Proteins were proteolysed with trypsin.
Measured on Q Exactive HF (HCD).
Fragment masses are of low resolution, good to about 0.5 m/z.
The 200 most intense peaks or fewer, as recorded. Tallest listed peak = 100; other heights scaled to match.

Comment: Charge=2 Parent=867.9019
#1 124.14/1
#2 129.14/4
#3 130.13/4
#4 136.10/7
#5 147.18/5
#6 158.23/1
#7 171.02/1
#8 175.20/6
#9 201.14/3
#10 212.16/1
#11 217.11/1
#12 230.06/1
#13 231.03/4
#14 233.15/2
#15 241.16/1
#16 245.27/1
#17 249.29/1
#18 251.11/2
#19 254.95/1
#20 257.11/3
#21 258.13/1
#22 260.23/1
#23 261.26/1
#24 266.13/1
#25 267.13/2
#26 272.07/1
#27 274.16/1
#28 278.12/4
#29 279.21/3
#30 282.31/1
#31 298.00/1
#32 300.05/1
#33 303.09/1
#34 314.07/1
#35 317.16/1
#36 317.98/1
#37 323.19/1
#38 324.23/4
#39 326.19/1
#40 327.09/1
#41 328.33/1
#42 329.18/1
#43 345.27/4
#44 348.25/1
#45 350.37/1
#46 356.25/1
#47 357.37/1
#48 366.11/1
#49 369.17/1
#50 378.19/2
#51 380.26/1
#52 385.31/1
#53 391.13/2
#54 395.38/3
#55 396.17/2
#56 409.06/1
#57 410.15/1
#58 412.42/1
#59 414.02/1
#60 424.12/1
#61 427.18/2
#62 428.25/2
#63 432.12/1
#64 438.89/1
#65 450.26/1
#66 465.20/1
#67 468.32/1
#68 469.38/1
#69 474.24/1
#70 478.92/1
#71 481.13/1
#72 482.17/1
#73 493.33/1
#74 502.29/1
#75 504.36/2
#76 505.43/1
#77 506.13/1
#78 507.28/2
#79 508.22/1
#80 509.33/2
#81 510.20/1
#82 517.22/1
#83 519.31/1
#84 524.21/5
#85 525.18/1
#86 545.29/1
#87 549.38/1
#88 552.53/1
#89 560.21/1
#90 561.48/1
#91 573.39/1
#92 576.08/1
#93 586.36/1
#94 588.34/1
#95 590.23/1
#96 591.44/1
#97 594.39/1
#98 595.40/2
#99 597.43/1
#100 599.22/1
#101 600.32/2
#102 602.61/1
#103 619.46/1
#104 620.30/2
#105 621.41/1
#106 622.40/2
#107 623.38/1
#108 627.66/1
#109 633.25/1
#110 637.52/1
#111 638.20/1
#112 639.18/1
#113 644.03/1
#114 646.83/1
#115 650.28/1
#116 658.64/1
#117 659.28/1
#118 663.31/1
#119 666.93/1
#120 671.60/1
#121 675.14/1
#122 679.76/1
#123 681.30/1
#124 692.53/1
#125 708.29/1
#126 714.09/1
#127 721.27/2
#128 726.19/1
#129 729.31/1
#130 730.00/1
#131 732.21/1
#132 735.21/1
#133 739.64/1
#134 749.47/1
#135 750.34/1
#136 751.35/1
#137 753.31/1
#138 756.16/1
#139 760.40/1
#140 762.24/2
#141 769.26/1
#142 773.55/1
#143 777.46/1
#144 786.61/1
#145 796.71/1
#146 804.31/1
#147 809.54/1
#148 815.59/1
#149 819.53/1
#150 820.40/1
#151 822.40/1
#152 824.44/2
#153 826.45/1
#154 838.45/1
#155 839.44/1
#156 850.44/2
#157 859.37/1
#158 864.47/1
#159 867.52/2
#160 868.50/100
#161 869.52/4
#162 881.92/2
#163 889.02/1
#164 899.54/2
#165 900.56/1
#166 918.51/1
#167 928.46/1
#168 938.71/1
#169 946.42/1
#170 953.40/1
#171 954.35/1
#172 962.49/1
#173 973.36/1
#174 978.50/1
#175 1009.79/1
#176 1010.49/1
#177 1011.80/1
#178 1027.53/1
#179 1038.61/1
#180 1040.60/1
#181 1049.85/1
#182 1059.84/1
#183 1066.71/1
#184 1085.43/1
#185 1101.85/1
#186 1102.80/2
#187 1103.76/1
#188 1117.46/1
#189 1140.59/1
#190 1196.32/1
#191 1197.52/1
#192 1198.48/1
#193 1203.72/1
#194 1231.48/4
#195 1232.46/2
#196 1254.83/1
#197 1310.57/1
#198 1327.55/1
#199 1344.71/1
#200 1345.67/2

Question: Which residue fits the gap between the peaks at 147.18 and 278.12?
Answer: Here the gap is 130.94, a match for methionine (M) with its residue mass of 131.04.

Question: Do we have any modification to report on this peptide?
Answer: No modification to report.

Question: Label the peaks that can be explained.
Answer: {"129.14": "y1-H2O", "147.18": "y1", "251.11": "a2", "278.12": "y2", "348.25": "b3-H2O", "366.11": "b3", "481.13": "b4", "504.36": "y4", "505.43": "y4 isotope", "595.40": "b5", "708.29": "b6", "899.54": "y7", "900.56": "y7 isotope", "973.36": "b8", "1027.53": "y8", "1140.59": "y9", "1231.48": "b10", "1232.46": "b10 isotope", "1254.83": "y10", "1344.71": "b11"}

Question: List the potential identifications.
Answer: YDSDNLQHEELLMK
Confidence in the match: 99%
Other contenders: none